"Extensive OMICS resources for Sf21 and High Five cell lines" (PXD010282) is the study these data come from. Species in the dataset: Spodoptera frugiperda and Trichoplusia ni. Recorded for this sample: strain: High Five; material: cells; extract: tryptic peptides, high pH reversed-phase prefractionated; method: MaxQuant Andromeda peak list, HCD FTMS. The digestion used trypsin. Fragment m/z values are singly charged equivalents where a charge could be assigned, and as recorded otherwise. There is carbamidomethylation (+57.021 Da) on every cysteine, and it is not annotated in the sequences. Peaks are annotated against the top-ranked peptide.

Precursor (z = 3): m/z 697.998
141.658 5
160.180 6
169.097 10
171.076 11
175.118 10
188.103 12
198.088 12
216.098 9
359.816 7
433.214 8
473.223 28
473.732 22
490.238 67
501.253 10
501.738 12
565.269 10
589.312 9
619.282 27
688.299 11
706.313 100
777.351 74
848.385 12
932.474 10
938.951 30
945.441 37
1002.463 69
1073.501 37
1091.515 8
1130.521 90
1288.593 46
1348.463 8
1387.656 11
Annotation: 175.118 y1, 433.214 y5, 490.238 y6, 619.282 y7, 706.313 y8, 777.351 y9, 848.385 y10, 945.441 y11, 473.223 y11(2+), 1002.463 y12, 501.738 y12(2+), 1073.501 y13, 1130.521 y14, 1288.593 y16, 1387.656 y17, 938.951 y22(2+), 216.098 b2, 198.088 b2-18, 688.299 b7-17, 565.269 b13-18(2+), 188.103 a2, 169.097 internal PA, 589.312 internal PAPSHV
Best match: QSPAPSHVSAGAGPAASEGGGSGR
Estimated confidence: confident, 99%
Formula: C84H134N30O33
Explained intensity: 89%
Protein: Telomerase-binding protein EST1A isoform X1 (LOC113506987, A0A7E5WZL5)
Position in protein: 609-632
Protein's organism: Trichoplusia ni